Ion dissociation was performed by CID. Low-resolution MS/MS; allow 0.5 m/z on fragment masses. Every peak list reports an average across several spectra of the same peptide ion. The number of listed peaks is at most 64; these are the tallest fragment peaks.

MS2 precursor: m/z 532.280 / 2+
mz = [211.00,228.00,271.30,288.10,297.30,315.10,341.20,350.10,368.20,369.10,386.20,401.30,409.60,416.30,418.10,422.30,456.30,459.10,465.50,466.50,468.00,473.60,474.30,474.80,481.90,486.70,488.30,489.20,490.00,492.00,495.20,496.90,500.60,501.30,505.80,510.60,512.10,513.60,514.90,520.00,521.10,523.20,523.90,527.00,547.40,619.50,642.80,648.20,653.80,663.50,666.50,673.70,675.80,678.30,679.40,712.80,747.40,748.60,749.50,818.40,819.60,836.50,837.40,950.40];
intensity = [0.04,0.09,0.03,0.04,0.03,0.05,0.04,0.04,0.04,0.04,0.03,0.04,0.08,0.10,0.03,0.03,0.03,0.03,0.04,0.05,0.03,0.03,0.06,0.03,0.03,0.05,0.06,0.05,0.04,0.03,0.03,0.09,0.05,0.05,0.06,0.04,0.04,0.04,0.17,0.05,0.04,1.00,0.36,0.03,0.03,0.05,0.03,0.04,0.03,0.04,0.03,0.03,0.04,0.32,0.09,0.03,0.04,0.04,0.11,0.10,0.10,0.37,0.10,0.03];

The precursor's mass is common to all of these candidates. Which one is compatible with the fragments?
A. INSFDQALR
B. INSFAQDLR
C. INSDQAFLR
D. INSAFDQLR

D
Matched b and y ions: 6 for A, 6 for B, 6 for C and 10 for D.

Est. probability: 0.99
Ion assignments:
| m/z | ion |
|---|---|
| 523.20 | parent-H2O++ |
| 836.50 | y7+ |
| 678.30 | y5+ |
| 749.50 | y6+ |
| 818.40 | y7-H2O+ |
| 416.30 | y3+ |
| 837.40 | y7+ isotope |
| 679.40 | y5+ isotope |
| 228.00 | b2+ |
| 315.10 | b3+ |
| 288.10 | y2+ |
| 648.20 | b6+ |
| 211.00 | b2-NH3+ |
| 369.10 | b4-NH3+ |
| 368.20 | b4-H2O+ |
| 386.20 | b4+ |
| 950.40 | y8+ |